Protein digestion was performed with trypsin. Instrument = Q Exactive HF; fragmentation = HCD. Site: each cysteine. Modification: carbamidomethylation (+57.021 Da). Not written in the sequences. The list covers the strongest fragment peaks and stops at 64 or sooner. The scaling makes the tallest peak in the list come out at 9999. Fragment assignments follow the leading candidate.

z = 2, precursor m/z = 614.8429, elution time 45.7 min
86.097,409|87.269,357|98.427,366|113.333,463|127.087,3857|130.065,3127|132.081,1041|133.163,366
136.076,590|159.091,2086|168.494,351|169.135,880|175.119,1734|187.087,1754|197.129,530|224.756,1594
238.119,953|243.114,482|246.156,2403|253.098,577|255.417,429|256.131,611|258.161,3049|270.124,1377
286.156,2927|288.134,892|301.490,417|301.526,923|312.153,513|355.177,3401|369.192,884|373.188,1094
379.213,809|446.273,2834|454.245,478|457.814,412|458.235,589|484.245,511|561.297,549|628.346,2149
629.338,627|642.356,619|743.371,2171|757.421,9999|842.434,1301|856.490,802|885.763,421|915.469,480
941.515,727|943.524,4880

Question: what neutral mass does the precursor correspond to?
With 1.00728 as the proton mass, (m/z − 1.00728) × 2 = 1227.671 Da.

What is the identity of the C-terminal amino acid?
The residue is arginine (R).

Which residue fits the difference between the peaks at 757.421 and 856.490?
A difference of 99.069 is observed; it matches valine (V), residue mass 99.068.

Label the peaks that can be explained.
y_1 at 175.12 | y_4 at 446.27 | y_5 at 561.30 | y_7 at 757.42 | y_7²⁺ at 379.21 | y_8 at 856.49 | y_9 at 943.52 | b_2 at 286.16 | b_3 at 373.19 | y_6-H2O at 642.36 | b_3-H2O at 355.18 | b_4-H2O at 454.25 | a_2 at 258.16 | internal-VP-CO at 169.14 | internal-VP at 197.13 | internal-PVDTA at 484.25 | W immonium at 159.09

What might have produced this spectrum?
VWSVPVDTAVR
Match confidence: probable, 90%
Close rivals: none in contention